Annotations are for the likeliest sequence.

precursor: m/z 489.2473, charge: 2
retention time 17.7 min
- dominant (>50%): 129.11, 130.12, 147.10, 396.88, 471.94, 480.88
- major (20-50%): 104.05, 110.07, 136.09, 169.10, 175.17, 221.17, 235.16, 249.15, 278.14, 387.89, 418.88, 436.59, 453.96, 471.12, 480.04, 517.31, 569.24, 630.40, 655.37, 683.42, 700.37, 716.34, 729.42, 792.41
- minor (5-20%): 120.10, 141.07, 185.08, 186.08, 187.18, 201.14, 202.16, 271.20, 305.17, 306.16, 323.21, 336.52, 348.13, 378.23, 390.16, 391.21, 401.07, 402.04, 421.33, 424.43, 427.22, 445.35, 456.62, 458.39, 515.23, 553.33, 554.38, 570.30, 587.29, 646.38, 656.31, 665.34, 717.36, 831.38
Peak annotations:
m/z 147.10: y1 +K
m/z 278.14: y2 +M
m/z 391.21: y3 +L
m/z 554.38: y4 +Y
m/z 655.37: y5 +T
m/z 792.41: y6 +H
m/z 396.88: y6 2+
m/z 453.96: y7 2+ +N
m/z 186.08: b2 +AN
m/z 323.21: b3 +H
m/z 587.29: b5 +TY
m/z 700.37: b6 +L
m/z 831.38: b7 +M
m/z 129.11: y1-H2O
m/z 169.10: b2-NH3
m/z 305.17: b3-H2O
m/z 569.24: b5-H2O
m/z 104.05: imm M
m/z 110.07: imm H
m/z 136.09: imm Y
m/z 656.31: y5 13C
First choice: ANHTYLMK 0.99
Mods: none
Elemental formula: C43H68N12O12S
Precursor mass error: +0.0 ppm
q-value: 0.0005
From protein: Fructose-bisphosphate aldolase (Ccel_2222, B8I4R0)
Residues: 57-64
Peptide ends: one end was not made by the enzyme
Order not shown by the fragments: none

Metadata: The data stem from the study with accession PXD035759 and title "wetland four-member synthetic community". The sample: organism: Ruminiclostridium cellulolyticum + Desulfovibrio vulgaris + Methanospirillum hungatei + Methanosaeta concilii; strain: H10 + Hildenborough + JF-1 + GP6; material: cells (quad-culture cell pellet); medium: modified VM medium with 10 g/L cellulose. Peptides were generated by digestion with trypsin. Data were collected with HCD fragmentation on LTQ Orbitrap Elite. MS2 resolution: low (0.5 m/z tolerance).